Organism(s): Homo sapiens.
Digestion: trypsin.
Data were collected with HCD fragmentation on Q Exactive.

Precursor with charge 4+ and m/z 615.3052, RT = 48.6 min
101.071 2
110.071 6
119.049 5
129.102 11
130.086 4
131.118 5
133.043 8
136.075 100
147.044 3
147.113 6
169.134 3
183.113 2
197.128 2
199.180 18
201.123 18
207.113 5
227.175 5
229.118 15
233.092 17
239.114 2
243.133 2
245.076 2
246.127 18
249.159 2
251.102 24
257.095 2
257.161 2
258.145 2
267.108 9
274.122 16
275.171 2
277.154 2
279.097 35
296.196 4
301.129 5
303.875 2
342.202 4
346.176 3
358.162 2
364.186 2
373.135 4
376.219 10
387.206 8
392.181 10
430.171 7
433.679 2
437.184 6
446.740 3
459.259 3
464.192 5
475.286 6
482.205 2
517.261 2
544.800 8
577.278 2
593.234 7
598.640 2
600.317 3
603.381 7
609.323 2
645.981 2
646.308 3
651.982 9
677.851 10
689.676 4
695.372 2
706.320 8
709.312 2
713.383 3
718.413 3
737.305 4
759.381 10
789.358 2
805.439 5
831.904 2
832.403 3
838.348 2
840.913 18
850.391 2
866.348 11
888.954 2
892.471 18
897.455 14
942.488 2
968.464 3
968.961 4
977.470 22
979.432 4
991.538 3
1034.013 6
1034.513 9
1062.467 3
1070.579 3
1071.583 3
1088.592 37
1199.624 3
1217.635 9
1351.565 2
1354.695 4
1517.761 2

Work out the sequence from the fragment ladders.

Taking the precursor at m/z 615.3052 with its charge of 4+, we get a neutral mass of 2457.192 Da.

Series: y; read from: C-terminus; start: water plus a proton (19.018):
y1 147.113: +128.095 = K
y2 275.171: +128.058 = Q
y3 376.219: +101.048 = T
y4 475.286: +99.067 = V
y5 603.381: +128.095 = K
y6 718.413: +115.032 = D
y7 805.439: +87.026 = S
y8 892.471: +87.032 = S
y9 991.538: +99.067 = V
y10 1088.592: +97.054 = P
y11 1217.635: +129.043 = E
y12 1354.695: +137.060 = H
y13 1517.761: +163.066 = Y
Between the last y ion and the whole peptide (MH+): 940.44 = a stretch of undetermined residues

Start at 1.007 (a proton) and follow the b series from the N-terminus:
b2 279.097: +278.090 = possibly D + Y, or F + M, or M + M(+15.99) (order not shown)
b3 392.181: +113.084 = L/I

From b 392.181, y 1517.761 and the neutral mass: 549.26 = a stretch of undetermined residues

From these steps alone: <278.090>L<549.26>YHEPVSSDKVTQK. Mass does not tell L from I, so L stands for either.

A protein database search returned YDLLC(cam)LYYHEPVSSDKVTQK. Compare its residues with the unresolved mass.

Gap 278.090 -> YD (278.090)
Gap 549.26 -> LC(cam)LY (549.262)
Peptide mass: 2457.189 Da (calculated).

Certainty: very strong
Fragment matches: 101.071 (imm. Q), 110.071 (imm. H), 129.102 (y1-H2O), 130.086 (y1-NH3), 133.043 (imm. C(cam)), 136.075 (imm. Y), 147.113 (y1), 169.134 (internal-PV-CO), 183.113 (internal-VT-H2O), 197.128 (internal-PV), 199.180 (internal-LL-CO), 201.123 (internal-VT), 227.175 (internal-LL), 229.118 (internal-DL), 239.114 (internal-HE-CO), 246.127 (internal-LC(cam)-CO), 249.159 (internal-LY-CO), 251.102 (a2), 257.161 (y2-H2O), 258.145 (y2-NH3), 267.108 (internal-HE), 274.122 (internal-LC(cam)), 275.171 (y2), 277.154 (internal-LY), 279.097 (b2), 301.129 (internal-YH), 342.202 (internal-DLL), 364.186 (a3), 376.219 (y3), 387.206 (internal-LLC(cam)), 392.181 (b3), 430.171 (internal-YHE), 437.184 (internal-C(cam)LY), 446.740 (y8++), 464.192 (internal-YYH), 475.286 (y4), 544.800 (y10++), 577.278 (internal-LYYH), 593.234 (internal-YYHE), 598.640 (y15+++), 600.317 (y11-H2O++), 603.381 (y5), 609.323 (y11++), 651.982 (y16+++), 677.851 (y12++), 689.676 (y17+++), 718.413 (y6), 759.381 (y13++), 805.439 (y7), 831.904 (y14-H2O++), 832.403 (y14-NH3++), 840.913 (y14++), 892.471 (y8), 897.455 (y15++), 968.464 (y16-H2O++), 968.961 (y16-NH3++), 977.470 (y16++), 991.538 (y9), 1034.013 (y17++), 1034.513 (y17++ iso1), 1070.579 (y10-H2O), 1071.583 (y10-H2O iso1), 1088.592 (y10), 1199.624 (y11-H2O), 1217.635 (y11), 1354.695 (y12), 1517.761 (y13)